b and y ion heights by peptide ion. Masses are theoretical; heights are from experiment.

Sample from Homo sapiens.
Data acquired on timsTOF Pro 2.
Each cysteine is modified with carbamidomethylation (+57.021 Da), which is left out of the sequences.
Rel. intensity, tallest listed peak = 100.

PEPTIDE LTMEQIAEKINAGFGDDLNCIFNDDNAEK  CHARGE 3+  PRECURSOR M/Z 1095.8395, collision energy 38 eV
347.193 59 y3
461.235 57 y4
475.222 54 b4
522.773 59 b9^2
576.262 58 y5
636.337 52 b11^2
670.283 59 y11^2
671.855 6 b12^2
691.289 54 y6
700.366 100 b13^2
716.365 64 b6
773.900 80 b14^2
787.402 35 b7
805.332 46 y7
870.362 96 y15^2
943.897 55 y16^2
952.401 65 y8
972.407 94 y17^2
973.980 13 b18^2
1007.926 62 y18^2
1031.001 51 b19^2
1065.485 32 y9
1157.623 49 b10
1167.559 54 b21^2
1225.515 36 y10
1241.093 70 b22^2
1271.666 19 b11
1285.577 49 y23^2
1298.115 57 b23^2
1339.558 44 y11
1342.703 13 b12
1470.669 43 y26^2

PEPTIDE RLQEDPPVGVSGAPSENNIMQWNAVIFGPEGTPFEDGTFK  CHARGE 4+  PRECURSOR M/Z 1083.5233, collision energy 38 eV
642.321 87 b5
662.806 74 y12^2
691.317 90 y13^2
764.851 73 y14^2
821.393 100 y15^2
940.441 88 y8
1041.489 38 y9
1098.510 69 y10
1324.606 59 y12
1381.627 40 y13

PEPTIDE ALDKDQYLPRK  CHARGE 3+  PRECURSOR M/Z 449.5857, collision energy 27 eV
400.267 56 y3
460.253 100 y7^2
474.245 91 b8^2
513.351 72 y4
524.301 88 y8^2
581.814 57 y9^2
638.356 93 y10^2
671.336 78 b6
676.414 62 y5
804.473 33 y6
919.500 80 y7

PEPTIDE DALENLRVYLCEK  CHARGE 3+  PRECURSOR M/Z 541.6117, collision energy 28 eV
276.155 42 y2
429.198 19 b4
436.186 33 y3
484.255 20 y7^2
540.797 72 y8^2
549.270 30 y4
597.819 89 y9^2
656.325 46 b6
662.340 100 y10^2
712.333 33 y5
718.882 58 y11^2
754.401 38 y12^2
811.402 27 y6
911.495 39 b8

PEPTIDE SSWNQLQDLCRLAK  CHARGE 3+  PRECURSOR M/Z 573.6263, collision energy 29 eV
380.729 78 y6^2
438.242 55 y7^2
487.335 43 y4
502.271 51 y8^2
558.813 87 y9^2
603.252 56 b5
622.843 60 y10^2
647.366 46 y5
679.864 66 y11^2
716.336 67 b6
760.450 53 y6
772.904 100 y12^2
816.420 70 y13^2
875.477 24 y7
1003.535 89 y8
1116.619 59 y9

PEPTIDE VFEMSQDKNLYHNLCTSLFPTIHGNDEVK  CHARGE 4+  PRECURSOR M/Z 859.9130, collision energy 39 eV
376.187 35 b3
399.691 22 y7^2
506.757 18 y9^2
555.283 46 y10^2
596.787 18 b10^2
661.315 34 y6
728.875 10 y13^2
746.848 18 b12^2
779.399 13 y14^2
798.374 12 y7
803.870 10 b13^2
837.345 15 b7
859.414 21 y15^2
860.412 100 b14^2
911.458 13 y8
965.440 16 b8
972.978 15 y17^2
1012.506 21 y9
1034.467 16 b17^2
1091.009 20 b18^2
1109.559 5 y10
1164.543 18 b19^2
1179.581 17 y20^2
1192.567 10 b10
1256.627 6 y11
1263.593 13 b21^2
1320.135 7 b22^2
1355.630 11 b11
1388.665 9 b23^2

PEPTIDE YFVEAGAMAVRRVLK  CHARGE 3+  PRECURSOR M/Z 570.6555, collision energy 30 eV
311.139 18 b2
359.265 1 y3
385.772 2 y6^2
410.207 4 b3
421.290 2 y7^2
486.810 2 y8^2
515.366 1 y4
522.329 3 y9^2
539.250 1 b4
550.840 7 y10^2
586.358 17 y11^2
650.880 40 y12^2
700.414 100 y13^2
770.536 1 y6
773.948 34 y14^2
841.573 1 y7
972.614 1 y8
1039.492 1 b10
1100.672 1 y10
1300.752 1 y12

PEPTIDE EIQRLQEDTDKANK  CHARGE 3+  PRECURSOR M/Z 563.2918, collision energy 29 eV
243.134 67 b2
261.156 93 y2
332.193 38 y3
338.685 85 y6^2
460.288 53 y4
524.749 4 y9^2
527.294 100 b4
557.280 60 b9^2
575.315 42 y5
640.378 30 b5
659.341 72 y11^2
676.362 73 y6
714.360 23 b12^2
723.371 70 y12^2
768.436 54 b6
771.381 66 b13^2
779.913 34 y13^2
791.389 30 y7
920.432 29 y8
1012.506 61 b8
1048.491 40 y9
1228.580 36 b10

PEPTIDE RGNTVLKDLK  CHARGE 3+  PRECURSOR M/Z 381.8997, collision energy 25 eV
260.197 88 y2
328.173 39 b3
429.220 49 b4
528.289 60 b5
616.403 100 y5
641.373 42 b6
715.471 62 y6
769.468 74 b7
884.495 20 b8

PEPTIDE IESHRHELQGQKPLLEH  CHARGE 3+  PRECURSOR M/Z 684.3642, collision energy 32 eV
285.119 80 y2
445.217 7 b7^2
461.261 93 y8^2
467.225 54 b4
501.759 85 b8^2
511.287 50 y4
581.833 94 y10^2
594.299 15 b10^2
608.340 100 y5
722.376 77 b12^2
827.445 71 b14^2
883.987 70 b15^2
889.427 50 b7
904.979 28 y15^2
921.515 24 y8
948.508 82 b16^2
1049.574 53 y9
1130.570 51 b9

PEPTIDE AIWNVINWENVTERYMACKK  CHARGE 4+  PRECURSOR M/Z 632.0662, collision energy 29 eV
485.251 26 b4
506.276 19 y4
584.319 19 b5
593.789 61 y9^2
643.323 57 y10^2
697.403 46 b6
700.345 100 y11^2
764.866 66 y12^2
811.446 28 b7
857.906 36 y13^2
863.439 20 b14^2
914.927 40 y14^2
971.469 54 y15^2
997.525 31 b8
1021.003 23 y16^2
1078.025 12 y17^2
1126.568 14 b9
1240.611 14 b10
1285.639 21 y10

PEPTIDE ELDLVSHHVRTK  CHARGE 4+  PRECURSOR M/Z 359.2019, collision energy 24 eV
320.698 100 y5^2
389.228 61 y6^2
404.262 85 y3
432.744 87 y7^2
471.245 96 b4
482.278 82 y8^2
503.330 43 y4
596.333 66 y10^2
640.389 66 y5
864.480 48 y7

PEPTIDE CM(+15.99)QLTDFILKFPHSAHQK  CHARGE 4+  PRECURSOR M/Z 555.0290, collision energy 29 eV
308.073 37 b2
354.183 31 y6^2
402.709 42 y7^2
412.230 32 y3
436.132 42 b3
476.243 44 y8^2
483.267 34 y4
540.291 100 y9^2
549.216 69 b4
570.299 43 y5
596.833 37 y10^2
650.264 10 b5
653.375 20 y11^2
707.349 16 b11^2
707.358 32 y6
726.909 44 y12^2
765.291 28 b6
784.423 23 y13^2
804.411 39 y7
891.489 31 y15^2
903.439 20 b15^2
912.359 9 b7
951.480 22 y8
955.518 23 y16^2
1025.443 30 b8
1079.574 30 y9
1192.659 21 y10